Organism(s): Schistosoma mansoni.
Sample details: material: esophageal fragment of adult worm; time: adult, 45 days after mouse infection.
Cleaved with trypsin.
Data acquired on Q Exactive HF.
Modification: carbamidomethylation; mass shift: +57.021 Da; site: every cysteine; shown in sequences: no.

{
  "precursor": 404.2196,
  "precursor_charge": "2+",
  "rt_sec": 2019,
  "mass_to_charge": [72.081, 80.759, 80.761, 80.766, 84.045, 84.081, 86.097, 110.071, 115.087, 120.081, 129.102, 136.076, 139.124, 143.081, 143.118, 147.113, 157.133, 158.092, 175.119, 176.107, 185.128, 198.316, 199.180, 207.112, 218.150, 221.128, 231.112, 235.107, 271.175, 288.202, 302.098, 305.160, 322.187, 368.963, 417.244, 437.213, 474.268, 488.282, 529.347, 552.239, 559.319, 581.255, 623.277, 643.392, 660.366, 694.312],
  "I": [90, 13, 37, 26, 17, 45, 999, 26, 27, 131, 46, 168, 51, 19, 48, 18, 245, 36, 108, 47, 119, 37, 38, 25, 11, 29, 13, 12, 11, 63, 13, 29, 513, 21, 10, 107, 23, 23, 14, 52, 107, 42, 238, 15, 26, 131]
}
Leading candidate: FTAAELR (confident, 99%)
PTMs: none
Chemical formula: C36H58N10O11
Monoisotopic mass: 806.4287 Da
Matched intensity: 40%
Bonds covered: 6 of 6
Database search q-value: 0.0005
Protein match: PlsC domain-containing protein (A0A5K4EZZ5)
Observed mass: 806.425 Da
Fragment annotation:
  86.097 imm L/I
  120.081 imm F
  175.119 y1
  559.319 y5
  288.202 y2
  158.092 y1-NH3
  221.128 a2
  660.366 y6
  488.282 y4
  84.045 imm E-H2O
  231.112 b2-H2O
  271.175 y2-NH3
  417.244 y3
Likely also present: LAADDFR, charge 2, m/z 404.20; its peaks: b2 185.128, y2 322.187, y3 437.213, y4 552.239, y5 623.277, y6 694.312